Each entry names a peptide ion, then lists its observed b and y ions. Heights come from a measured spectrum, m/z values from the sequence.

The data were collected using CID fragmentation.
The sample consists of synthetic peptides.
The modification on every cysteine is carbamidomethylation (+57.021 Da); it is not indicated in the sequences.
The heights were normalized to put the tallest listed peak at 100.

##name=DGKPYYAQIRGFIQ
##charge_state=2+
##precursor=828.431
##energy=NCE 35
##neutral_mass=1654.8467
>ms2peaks
260.16 ... 2 y2
301.15 ... 3 b3
398.20 ... 1 b4
464.25 ... 3 y4
561.27 ... 6 b5
596.81 ... 2 b10^2
620.35 ... 17 y5
678.36 ... 29 y11^2
698.85 ... 17 b12^2
724.33 ... 12 b6
733.44 ... 14 y6
742.41 ... 24 y12^2
755.40 ... 57 b13^2
770.92 ... 89 y13^2
795.37 ... 7 b7
861.49 ... 15 y7
923.43 ... 4 b8
932.53 ... 26 y8
1036.51 ... 6 b9
1095.59 ... 18 y9
1192.61 ... 5 b10
1249.63 ... 1 b11
1258.66 ... 6 y10
1355.71 ... 100 y11
1396.70 ... 4 b12
1509.78 ... 4 b13

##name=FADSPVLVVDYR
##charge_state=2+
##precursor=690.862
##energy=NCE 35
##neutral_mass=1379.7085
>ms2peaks
219.11 ... 7 b2
334.14 ... 10 b3
338.18 ... 53 y2
421.17 ... 32 b4
453.21 ... 32 y3
480.78 ... 10 y8^2
518.22 ... 4 b5
524.30 ... 4 y9^2
552.28 ... 69 y4
581.81 ... 6 y10^2
617.29 ... 17 b6
651.35 ... 49 y5
730.38 ... 19 b7
764.43 ... 27 y6
829.45 ... 51 b8
863.50 ... 8 y7
928.51 ... 24 b9
960.55 ... 100 y8
1043.54 ... 35 b10
1047.58 ... 22 y9
1162.61 ... 35 y10
1206.60 ... 2 b11
1233.65 ... 2 y11

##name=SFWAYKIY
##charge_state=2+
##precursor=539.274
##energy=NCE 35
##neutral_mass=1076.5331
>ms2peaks
182.08 ... 48 y1
235.11 ... 31 b2
295.17 ... 25 y2
329.18 ... 82 y5^2
392.19 ... 4 b6^2
421.19 ... 27 b3
422.22 ... 73 y6^2
423.26 ... 11 y3
448.74 ... 29 b7^2
492.22 ... 22 b4
495.76 ... 3 y7^2
586.32 ... 30 y4
655.29 ... 16 b5
657.36 ... 46 y5
783.38 ... 22 b6
843.44 ... 86 y6
896.47 ... 100 b7

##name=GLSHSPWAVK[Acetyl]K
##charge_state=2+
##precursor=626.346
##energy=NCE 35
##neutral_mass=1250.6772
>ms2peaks
241.62 ... 1 b5^2
258.14 ... 2 b3
317.22 ... 33 y2
383.19 ... 1 b7^2
385.73 ... 2 y6^2
395.20 ... 12 b4
416.29 ... 13 y3
418.71 ... 2 b8^2
429.25 ... 1 y7^2
468.24 ... 3 b9^2
482.24 ... 48 b5
487.32 ... 11 y4
497.78 ... 38 y8^2
541.29 ... 34 y9^2
553.29 ... 9 b10^2
579.29 ... 6 b6
597.84 ... 10 y10^2
673.40 ... 6 y5
765.37 ... 7 b7
770.46 ... 100 y6
836.40 ... 11 b8
857.49 ... 73 y7
935.47 ... 33 b9
994.55 ... 6 y8
1081.58 ... 6 y9
1105.58 ... 26 b10

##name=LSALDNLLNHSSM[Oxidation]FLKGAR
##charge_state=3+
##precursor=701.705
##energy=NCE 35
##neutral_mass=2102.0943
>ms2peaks
272.16 ... 5 b3
303.18 ... 5 y3
346.22 ... 2 y6^2
385.24 ... 3 b4
419.73 ... 1 y7^2
431.27 ... 9 y4
463.25 ... 1 y8^2
500.27 ... 8 b5
506.77 ... 8 y9^2
544.36 ... 6 y5
546.30 ... 1 b10^2
575.30 ... 12 y10^2
589.81 ... 4 b11^2
614.31 ... 20 b6
632.32 ... 16 y11^2
633.33 ... 22 b12^2
688.86 ... 44 y12^2
691.42 ... 7 y6
706.85 ... 2 b13^2
727.40 ... 3 b7
745.40 ... 18 y13^2
780.38 ... 3 b14^2
802.42 ... 64 y14^2
836.92 ... 2 b15^2
838.46 ... 1 y7
840.48 ... 1 b8
859.94 ... 100 y15^2
900.97 ... 1 b16^2
916.48 ... 49 y16^2
925.49 ... 3 y8
952.00 ... 84 y17^2
954.53 ... 2 b9
965.00 ... 5 b18^2
995.51 ... 45 y18^2
1012.52 ... 2 y9
1091.58 ... 2 b10
1265.65 ... 1 b12

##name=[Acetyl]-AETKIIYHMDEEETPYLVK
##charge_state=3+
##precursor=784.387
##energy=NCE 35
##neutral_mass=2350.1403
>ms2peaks
243.10 ... 4 b2
246.18 ... 3 y2
310.19 ... 3 y5^2
344.15 ... 8 b3
359.27 ... 7 y3
425.24 ... 1 y7^2
472.24 ... 5 b4
499.77 ... 26 b8^2
522.33 ... 3 y4
565.29 ... 8 b9^2
585.32 ... 21 b5
619.38 ... 47 y5
622.80 ... 51 b10^2
677.32 ... 5 y11^2
687.32 ... 16 b11^2
698.41 ... 21 b6
720.43 ... 33 y6
745.85 ... 50 y12^2
751.85 ... 23 b12^2
816.37 ... 19 b13^2
827.38 ... 39 y13^2
849.47 ... 34 y7
861.47 ... 19 b7
866.89 ... 28 b14^2
883.92 ... 21 y14^2
915.42 ... 5 b15^2
940.46 ... 100 y15^2
978.51 ... 34 y8
996.95 ... 30 b16^2
998.53 ... 25 b8
1004.51 ... 17 y16^2
1053.49 ... 21 b17^2
1055.03 ... 16 y17^2
1103.02 ... 11 b18^2
1107.56 ... 30 y9
1119.55 ... 5 y18^2
1129.57 ... 3 b9
1222.58 ... 50 y10
1244.60 ... 5 b10
1353.62 ... 29 y11
1373.64 ... 2 b11
1490.68 ... 3 y12
1502.68 ... 1 b12
1653.75 ... 1 y13
1732.77 ... 2 b14

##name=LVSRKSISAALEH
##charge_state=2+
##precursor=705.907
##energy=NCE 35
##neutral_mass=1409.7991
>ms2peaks
285.12 ... 8 y2
314.16 ... 2 y6^2
370.70 ... 2 y7^2
392.76 ... 2 b7^2
398.20 ... 8 y3
414.22 ... 3 y8^2
436.27 ... 2 b8^2
456.29 ... 5 b4
469.24 ... 9 y4
471.79 ... 3 b9^2
478.26 ... 3 y9^2
507.31 ... 3 b10^2
540.28 ... 10 y5
556.31 ... 3 y10^2
563.85 ... 5 b11^2
584.39 ... 4 b5
599.83 ... 11 y11^2
627.31 ... 24 y6
628.37 ... 22 b12^2
649.36 ... 22 y12^2
671.42 ... 8 b6
740.39 ... 8 y7
784.50 ... 13 b7
827.43 ... 10 y8
871.54 ... 2 b8
942.57 ... 13 b9
955.52 ... 5 y9
1013.61 ... 17 b10
1126.69 ... 44 b11
1255.74 ... 100 b12

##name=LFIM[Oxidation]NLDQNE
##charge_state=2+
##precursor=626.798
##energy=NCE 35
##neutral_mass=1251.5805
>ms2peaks
261.16 ... 11 b2
262.10 ... 11 y2
374.24 ... 15 b3
390.16 ... 10 y3
505.19 ... 42 y4
521.28 ... 29 b4
618.27 ... 100 y5
635.32 ... 7 b5
732.32 ... 23 y6
748.41 ... 67 b6
863.43 ... 27 b7
879.35 ... 14 y7
991.49 ... 38 b8
992.44 ... 16 y8
1105.53 ... 9 b9